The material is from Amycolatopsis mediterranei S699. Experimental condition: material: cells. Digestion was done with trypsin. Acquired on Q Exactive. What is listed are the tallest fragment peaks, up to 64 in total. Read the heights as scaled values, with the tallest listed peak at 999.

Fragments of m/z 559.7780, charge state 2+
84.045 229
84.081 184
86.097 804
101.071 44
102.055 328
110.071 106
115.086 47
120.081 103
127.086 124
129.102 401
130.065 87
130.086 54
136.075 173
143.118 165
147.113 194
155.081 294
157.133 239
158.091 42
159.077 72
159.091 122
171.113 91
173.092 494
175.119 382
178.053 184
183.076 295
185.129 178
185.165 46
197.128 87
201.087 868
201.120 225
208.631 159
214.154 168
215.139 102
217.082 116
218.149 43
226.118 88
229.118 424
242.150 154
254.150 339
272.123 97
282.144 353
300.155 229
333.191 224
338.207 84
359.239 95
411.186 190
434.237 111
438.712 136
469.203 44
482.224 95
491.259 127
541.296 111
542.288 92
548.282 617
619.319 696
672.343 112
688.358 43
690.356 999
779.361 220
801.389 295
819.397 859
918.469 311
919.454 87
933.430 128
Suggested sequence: EAVEAAGGTWK 0.99
PTMs: none
Chemical formula: C49H75N13O17
Theoretical neutral mass: 1117.5404 Da
Precursor error: +0.9 ppm
Intensity explained: 63%
Bonds covered: 9 of 10
Species: Amycolatopsis mediterranei
Residues whose order the peaks leave open: E1-A2
What each peak is:
  84.045 imm E-H2O
  84.081 imm K-NH3
  102.055 a1
  129.102 y1-H2O
  130.086 y1-NH3
  143.118 int. AV-CO
  147.113 y1
  159.077 int. GT
  159.091 imm W
  171.113 int. AV
  173.092 a2
  183.076 b2-H2O
  201.087 b2
  229.118 int. VE
  272.123 int. EAA
  282.144 b3-H2O
  300.155 b3
  333.191 y2
  411.186 b4-H2O
  434.237 y3
  482.224 b5-H2O
  491.259 y4
  548.282 y5
  619.319 y6
  672.343 y7-H2O
  690.356 y7
  801.389 y8-H2O
  819.397 y8
  918.469 y9